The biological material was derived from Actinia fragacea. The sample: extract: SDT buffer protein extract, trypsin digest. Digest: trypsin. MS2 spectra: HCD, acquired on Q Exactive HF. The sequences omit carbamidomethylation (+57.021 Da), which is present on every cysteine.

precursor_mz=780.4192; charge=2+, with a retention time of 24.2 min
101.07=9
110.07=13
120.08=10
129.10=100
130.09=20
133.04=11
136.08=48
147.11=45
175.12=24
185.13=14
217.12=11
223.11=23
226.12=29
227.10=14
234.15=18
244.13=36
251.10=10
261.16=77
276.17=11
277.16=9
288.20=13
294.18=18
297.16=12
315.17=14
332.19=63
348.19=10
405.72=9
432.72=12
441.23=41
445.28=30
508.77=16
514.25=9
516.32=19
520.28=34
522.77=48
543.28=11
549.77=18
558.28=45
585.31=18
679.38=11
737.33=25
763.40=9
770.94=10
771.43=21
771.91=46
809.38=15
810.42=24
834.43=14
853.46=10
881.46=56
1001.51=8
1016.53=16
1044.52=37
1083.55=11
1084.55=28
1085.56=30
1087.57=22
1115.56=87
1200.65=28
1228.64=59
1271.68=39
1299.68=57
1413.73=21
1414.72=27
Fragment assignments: y1 +K 147.11, y2 +N 261.16, y3 +A 332.19, y4 +L 445.28, y5 +A 516.32, y6 +Y 679.38, b6 585.31, b8 +PQ 810.42, b8^2 405.72, b9 +A 881.46, b9^2 441.23, b10 +Y 1044.52, b10^2 522.77, b11 +A 1115.56, b11^2 558.28, b12 +L 1228.64, b13 +A 1299.68, b14 +N 1413.73, y1-H2O 129.10, y1-NH3 130.09, y2-NH3 244.13, y3-NH3 315.17, b9-NH3^2 432.72, b10-NH3^2 514.25, b11-NH3^2 549.77, a9 853.46, a10 1016.53, a11 1087.57, a12 1200.65, a13 1271.68, precursor-NH3^2 771.91, internal-AL 185.13, internal-PQ 226.12, internal-PQA 297.16, internal-YAL 348.19, Imm-Q 101.07, Imm-Y 136.08
Peptide candidates: {"RGLGNSPQAYALANK": "high"}
Chemical formula: C67H110N22O21 | Share of listed intensity explained: 74% | Bonds covered: 8 of 14 | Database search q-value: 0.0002